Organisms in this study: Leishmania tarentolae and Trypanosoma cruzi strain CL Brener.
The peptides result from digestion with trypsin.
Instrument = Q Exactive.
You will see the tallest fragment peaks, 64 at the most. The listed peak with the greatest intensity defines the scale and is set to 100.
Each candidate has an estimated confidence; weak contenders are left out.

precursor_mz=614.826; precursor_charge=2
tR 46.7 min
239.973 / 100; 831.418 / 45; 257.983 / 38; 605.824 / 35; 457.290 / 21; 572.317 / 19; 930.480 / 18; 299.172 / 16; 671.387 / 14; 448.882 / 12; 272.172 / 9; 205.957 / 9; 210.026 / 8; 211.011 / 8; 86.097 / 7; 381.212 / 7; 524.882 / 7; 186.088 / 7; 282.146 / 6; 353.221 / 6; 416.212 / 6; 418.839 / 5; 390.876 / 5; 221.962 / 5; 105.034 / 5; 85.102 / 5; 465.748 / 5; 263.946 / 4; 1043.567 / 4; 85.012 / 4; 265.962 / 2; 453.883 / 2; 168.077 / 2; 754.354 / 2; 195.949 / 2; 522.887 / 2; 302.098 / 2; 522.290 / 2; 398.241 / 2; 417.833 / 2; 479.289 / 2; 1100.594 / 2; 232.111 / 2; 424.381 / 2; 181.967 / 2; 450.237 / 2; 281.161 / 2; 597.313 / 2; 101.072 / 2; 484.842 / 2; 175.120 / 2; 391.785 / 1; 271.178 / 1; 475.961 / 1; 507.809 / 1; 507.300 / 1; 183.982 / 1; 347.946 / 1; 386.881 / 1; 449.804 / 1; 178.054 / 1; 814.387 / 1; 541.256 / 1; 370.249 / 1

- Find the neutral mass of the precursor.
  1227.637 Da, found by subtracting 1.00728 from the m/z and multiplying the difference by 2.

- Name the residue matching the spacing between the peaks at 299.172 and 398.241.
  The spacing comes out at 99.069. That corresponds to valine (V), residue mass 99.068.

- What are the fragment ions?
  86.097 (immonium L/I) | 101.072 (a1) | 168.077 (b2-H2O) | 175.120 (y1) | 186.088 (b2) | 271.178 (a3) | 272.172 (y2) | 281.161 (b3-H2O) | 282.146 (b3-NH3) | 299.172 (b3) | 370.249 (a4) | 381.212 (b4-NH3) | 398.241 (b4) | 416.212 (y7^2) | 457.290 (y4) | 465.748 (y8^2) | 522.290 (y9^2) | 572.317 (y5) | 605.824 (prec-H2O^2) | 671.387 (y6) | 754.354 (b7-H2O) | 814.387 (y7-NH3) | 831.418 (y7) | 930.480 (y8) | 1043.567 (y9) | 1100.594 (y10)

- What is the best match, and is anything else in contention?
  {"QGLVC(cam)VDGKPR": "very strong, 99%"}

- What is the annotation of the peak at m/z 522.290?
  The ion y9^2 accounts for m/z 522.290: the last 9 residues (LVCVDGKPR), charge 2+.

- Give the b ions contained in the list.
  b2, b3 and b4.